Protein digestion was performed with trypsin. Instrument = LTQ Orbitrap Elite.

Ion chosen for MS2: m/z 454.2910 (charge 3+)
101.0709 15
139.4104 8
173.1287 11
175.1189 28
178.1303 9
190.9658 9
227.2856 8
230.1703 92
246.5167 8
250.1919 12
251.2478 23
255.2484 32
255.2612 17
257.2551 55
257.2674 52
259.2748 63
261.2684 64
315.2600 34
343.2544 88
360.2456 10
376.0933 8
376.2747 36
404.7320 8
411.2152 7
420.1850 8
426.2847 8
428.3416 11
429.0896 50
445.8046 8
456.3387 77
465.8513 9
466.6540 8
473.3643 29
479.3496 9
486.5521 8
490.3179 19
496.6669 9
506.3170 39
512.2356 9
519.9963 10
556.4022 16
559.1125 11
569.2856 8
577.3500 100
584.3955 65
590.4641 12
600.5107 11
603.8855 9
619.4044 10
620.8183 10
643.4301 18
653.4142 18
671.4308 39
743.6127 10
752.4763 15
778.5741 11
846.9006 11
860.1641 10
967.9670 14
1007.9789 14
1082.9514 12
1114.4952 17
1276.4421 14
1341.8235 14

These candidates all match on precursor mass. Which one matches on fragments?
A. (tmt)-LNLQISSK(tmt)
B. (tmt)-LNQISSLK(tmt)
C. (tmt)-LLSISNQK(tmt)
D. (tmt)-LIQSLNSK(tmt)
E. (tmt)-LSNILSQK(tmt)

D

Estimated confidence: 0.95
What each peak is: y1 = 376.2747 | y3 = 577.3500 | b1 = 343.2544 | b2 = 456.3387 | b3 = 584.3955 | b4 = 671.4308 | b4-H2O = 653.4142 | a1 = 315.2600 | a2 = 428.3416 | a3 = 556.4022 | a4 = 643.4301 | imm(Q) = 101.0709 | intact tag = 230.1703